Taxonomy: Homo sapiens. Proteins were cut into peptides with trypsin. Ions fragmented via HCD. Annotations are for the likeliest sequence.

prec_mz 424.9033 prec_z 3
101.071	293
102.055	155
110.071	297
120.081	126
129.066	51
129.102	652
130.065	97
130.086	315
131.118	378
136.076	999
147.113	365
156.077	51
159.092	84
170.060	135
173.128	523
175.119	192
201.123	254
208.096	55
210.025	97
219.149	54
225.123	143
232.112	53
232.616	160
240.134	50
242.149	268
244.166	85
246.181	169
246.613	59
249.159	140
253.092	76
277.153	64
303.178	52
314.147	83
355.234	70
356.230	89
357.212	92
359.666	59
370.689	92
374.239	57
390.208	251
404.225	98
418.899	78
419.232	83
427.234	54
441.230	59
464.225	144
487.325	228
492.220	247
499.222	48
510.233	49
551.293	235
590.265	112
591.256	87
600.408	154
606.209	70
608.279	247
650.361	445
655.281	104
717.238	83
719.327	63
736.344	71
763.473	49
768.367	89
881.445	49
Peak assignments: y(1) 147.113; y(2) 246.181; y(3) 374.239; y(4) 487.325; y(4)++ 244.166; y(5) 600.408; y(6) 763.473; b(4) 510.233; y(1)-H2O 129.102; y(1)-NH3 130.086; y(3)-H2O 356.230; y(3)-NH3 357.212; b(2)-H2O 240.134; b(4)-H2O 492.220; b(4)-H2O++ 246.613; b(5)-H2O 655.281; b(6)-H2O 768.367; b(7)-H2O 881.445; b(7)-H2O++ 441.230; a(1) 102.055; precursor-H2O+++ 418.899; precursor-NH3+++ 419.232; LLQ internal 355.234; Imm-Q 101.071; Imm-H 110.071; Imm-Y 136.076
Shortlist:
#1 EKDHYLLQVK (99%)
Modified residues: none; Elemental formula: C58H93N15O17; Calculated monoisotopic mass: 1271.6874 Da; Precursor error: +0.5 ppm; Explained intensity: 48%; Backbone bonds with an ion: 6 of 9; Source protein: Protocadherin Fat 1 (FAT1, Q14517); Location: 3507-3516; Protein's organism: Homo sapiens; Neutral mass: 1271.688 Da